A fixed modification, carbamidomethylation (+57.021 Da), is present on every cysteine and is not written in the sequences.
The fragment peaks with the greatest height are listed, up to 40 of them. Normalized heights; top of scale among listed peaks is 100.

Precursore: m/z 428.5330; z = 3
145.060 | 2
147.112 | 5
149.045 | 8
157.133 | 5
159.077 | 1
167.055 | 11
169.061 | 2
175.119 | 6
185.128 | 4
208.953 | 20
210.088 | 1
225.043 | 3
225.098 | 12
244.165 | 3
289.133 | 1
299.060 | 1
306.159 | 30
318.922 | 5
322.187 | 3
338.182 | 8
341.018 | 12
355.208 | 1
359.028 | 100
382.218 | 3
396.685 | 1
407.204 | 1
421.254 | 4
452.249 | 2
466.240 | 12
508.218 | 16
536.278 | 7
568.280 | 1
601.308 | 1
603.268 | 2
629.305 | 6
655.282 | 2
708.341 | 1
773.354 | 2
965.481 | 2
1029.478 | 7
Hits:
1. SHLQYFSDMR	99%
Molecular formula: C56H82N16O17S; Theoretical neutral mass: 1282.5765 Da; Matched intensity: 30%; Cleavages seen: 7 of 9; Protein's organism: Caenorhabditis elegans; Precursor neutral mass: 1282.577 Da; Stretches of unproven order: S1-H2, S7-D8
Matched peaks:
mz,ion
175.119,y_1
225.098,b_2
289.133,y_2-NH3
306.159,y_2
338.182,b_3
466.240,b_4
508.218,y_4
601.308,a_5
629.305,b_5
655.282,y_5

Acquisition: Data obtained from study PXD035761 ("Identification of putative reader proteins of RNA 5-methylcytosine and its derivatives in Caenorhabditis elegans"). Sample organism: Caenorhabditis elegans. Sample conditions: material: whole worm lysate, RNA bait pulldown; time: gravid adult; medium: NGM plates with E. coli HB101. Proteins were cut into peptides with trypsin. Run on Q Exactive. Note that fragments of known charge are reported as if singly charged.